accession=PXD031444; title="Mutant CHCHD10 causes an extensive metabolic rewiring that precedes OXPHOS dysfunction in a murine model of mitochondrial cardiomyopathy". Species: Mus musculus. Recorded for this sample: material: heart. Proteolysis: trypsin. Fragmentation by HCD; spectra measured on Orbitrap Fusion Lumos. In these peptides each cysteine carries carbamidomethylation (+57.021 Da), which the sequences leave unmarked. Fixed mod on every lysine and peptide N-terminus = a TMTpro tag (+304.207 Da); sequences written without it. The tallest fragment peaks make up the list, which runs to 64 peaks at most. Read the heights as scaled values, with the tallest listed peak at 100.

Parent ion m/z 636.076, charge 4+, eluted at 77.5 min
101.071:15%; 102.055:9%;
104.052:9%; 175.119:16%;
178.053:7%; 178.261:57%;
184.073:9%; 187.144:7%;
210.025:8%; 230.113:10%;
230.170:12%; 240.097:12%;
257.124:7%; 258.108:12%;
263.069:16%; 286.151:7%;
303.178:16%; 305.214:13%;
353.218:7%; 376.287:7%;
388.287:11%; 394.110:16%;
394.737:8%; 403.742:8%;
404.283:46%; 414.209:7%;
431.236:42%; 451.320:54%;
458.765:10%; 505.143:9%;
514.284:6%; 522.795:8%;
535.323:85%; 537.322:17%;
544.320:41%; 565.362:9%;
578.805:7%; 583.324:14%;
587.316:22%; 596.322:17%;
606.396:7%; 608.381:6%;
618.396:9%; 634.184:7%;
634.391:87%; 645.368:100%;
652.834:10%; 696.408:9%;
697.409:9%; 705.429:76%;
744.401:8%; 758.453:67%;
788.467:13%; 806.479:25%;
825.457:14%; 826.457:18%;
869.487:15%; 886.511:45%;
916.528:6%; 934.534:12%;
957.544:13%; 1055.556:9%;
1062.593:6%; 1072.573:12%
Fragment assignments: 175.119: y1+; 303.178: y2+; 431.236: y3+; 544.320: y4+; 645.368: y5+; 758.453: y6+; 886.511: y7+; 957.544: y8+; 1072.573: y9+; 404.283: b1+; 535.323: b2+; 634.391: b3+; 705.429: b4+; 806.479: b5+; 934.534: b6+; 1062.593: b7+; 286.151: y2-NH3+; 414.209: y3-NH3+; 869.487: y7-NH3+; 1055.556: y9-NH3+; 788.467: b5-H2O+; 916.528: b6-H2O+; 376.287: a1+; 606.396: a3+; 230.113: int. TQ; 240.097: int. QE-H2O; 257.124: int. QQ; 258.108: int. QE; 263.069: int. M[Oxidation]D; 394.110: int. MM[Oxidation]D; 101.071: imm Q; 102.055: imm E; 104.052: imm M; 305.214: tag ion
Match: VMVATQQEMM[Oxidation]DAQLTLQQR [50%] or VMVATQQEM[Oxidation]MDAQLTLQQR [45%]
Protein match: NADH dehydrogenase [ubiquinone] 1 beta subcomplex subunit 7 (Ndufb7, Q9CR61)
Species: Mus musculus